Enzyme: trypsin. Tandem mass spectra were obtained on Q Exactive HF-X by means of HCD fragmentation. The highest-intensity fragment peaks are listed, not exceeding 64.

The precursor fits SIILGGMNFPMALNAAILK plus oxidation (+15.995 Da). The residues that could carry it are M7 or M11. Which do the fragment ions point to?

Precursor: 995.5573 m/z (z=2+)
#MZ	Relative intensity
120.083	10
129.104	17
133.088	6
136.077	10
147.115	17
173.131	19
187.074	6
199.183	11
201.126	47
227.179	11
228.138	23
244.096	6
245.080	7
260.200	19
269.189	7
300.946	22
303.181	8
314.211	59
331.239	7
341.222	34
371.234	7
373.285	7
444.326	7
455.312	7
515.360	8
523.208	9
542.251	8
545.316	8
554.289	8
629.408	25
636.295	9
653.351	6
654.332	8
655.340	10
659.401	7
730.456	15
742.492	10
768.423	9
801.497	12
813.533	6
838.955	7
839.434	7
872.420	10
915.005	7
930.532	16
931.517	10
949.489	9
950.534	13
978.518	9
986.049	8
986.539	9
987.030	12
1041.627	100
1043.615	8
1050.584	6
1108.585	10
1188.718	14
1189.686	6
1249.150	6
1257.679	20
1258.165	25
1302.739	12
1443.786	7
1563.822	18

Assigned site M7: SIILGGM(ox)NFPMALNAAILK. A modification at M7 accounts for b9 at 949.489, y10 at 1041.627 and y12 at 1302.739, whereas one at M11 does not.

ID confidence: 99%
Assigned peaks: 120.083 = Imm-F, 129.104 = y1-H2O, 147.115 = y1, 173.131 = a2, 199.183 = int. II-CO, 201.126 = b2, 227.179 = int. II, 228.138 = int. LN, 260.200 = y2, 314.211 = b3, 341.222 = int. ILGG, 373.285 = y3, 444.326 = y4, 515.360 = y5, 629.408 = y6, 742.492 = y7, 813.533 = y8, 838.955 = y16^2+, 949.489 = b9, 1041.627 = y10, 1302.739 = y12, 1563.822 = y15